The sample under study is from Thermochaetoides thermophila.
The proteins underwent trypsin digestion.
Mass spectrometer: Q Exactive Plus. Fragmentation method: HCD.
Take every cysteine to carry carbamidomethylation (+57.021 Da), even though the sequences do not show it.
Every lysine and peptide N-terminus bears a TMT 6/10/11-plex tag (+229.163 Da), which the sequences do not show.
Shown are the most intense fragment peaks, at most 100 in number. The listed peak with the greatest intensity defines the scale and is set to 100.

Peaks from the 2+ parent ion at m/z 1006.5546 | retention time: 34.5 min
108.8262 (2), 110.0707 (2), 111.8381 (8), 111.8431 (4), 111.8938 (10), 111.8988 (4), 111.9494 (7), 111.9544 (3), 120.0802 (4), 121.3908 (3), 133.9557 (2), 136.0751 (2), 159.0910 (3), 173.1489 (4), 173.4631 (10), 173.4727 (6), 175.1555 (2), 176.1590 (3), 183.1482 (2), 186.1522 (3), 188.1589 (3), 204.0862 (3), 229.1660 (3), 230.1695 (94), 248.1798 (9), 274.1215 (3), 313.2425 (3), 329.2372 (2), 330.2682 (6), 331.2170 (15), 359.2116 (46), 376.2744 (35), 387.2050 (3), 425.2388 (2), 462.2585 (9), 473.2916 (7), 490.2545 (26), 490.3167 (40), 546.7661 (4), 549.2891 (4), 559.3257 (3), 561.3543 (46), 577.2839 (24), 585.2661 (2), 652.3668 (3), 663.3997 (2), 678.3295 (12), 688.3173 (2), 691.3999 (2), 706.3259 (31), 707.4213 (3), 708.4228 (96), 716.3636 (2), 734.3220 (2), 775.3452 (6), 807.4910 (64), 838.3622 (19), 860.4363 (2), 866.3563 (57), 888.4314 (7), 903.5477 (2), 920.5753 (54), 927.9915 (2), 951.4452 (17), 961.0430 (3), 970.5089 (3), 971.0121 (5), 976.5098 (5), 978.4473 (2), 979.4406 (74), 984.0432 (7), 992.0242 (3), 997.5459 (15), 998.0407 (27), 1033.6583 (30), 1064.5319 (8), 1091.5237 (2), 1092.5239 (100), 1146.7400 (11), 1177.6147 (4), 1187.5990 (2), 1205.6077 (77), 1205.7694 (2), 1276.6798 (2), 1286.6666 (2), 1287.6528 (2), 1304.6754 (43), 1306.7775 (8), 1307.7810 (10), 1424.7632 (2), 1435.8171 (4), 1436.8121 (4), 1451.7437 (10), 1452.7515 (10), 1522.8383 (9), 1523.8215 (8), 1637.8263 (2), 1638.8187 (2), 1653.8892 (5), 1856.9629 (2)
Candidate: EMSECLLLVFANK [very strong]
Matched intensity: 85% | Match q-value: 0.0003 | Protein: Putative ADP-ribosylation factor (CTHT_0041850, G0SAD1) | Measured neutral mass: 2011.095 Da | Order not fixed by the main ion series: none
Ion assignments: Imm-F = 120.0802; intact tag = 230.1695; CL internal = 274.1215; a1 = 331.2170; b1 = 359.2116; y1 = 376.2744; CLL internal = 387.2050; a2 = 462.2585; y2-NH3 = 473.2916; b2 = 490.2545; y2 = 490.3167; a3 = 549.2891; y3 = 561.3543; b3 = 577.2839; a4 = 678.3295; b4-H2O = 688.3173; y4-NH3 = 691.3999; b4 = 706.3259; y4 = 708.4228; y5 = 807.4910; a5 = 838.3622; b5 = 866.3563; y6-NH3 = 903.5477; y6 = 920.5753; a6 = 951.4452; b6 = 979.4406; precursor-H2O²⁺ = 997.5459; precursor-NH3²⁺ = 998.0407; y7 = 1033.6583; a7 = 1064.5319; b7 = 1092.5239; y8 = 1146.7400; a8 = 1177.6147; b8-H2O = 1187.5990; b8 = 1205.6077; a9 = 1276.6798; b9-H2O = 1286.6666; b9 = 1304.6754; y9 = 1306.7775; y9 M+1 = 1307.7810; y10 = 1435.8171; y10 M+1 = 1436.8121; b10 = 1451.7437; b10 M+1 = 1452.7515; y11 = 1522.8383; y12 = 1653.8892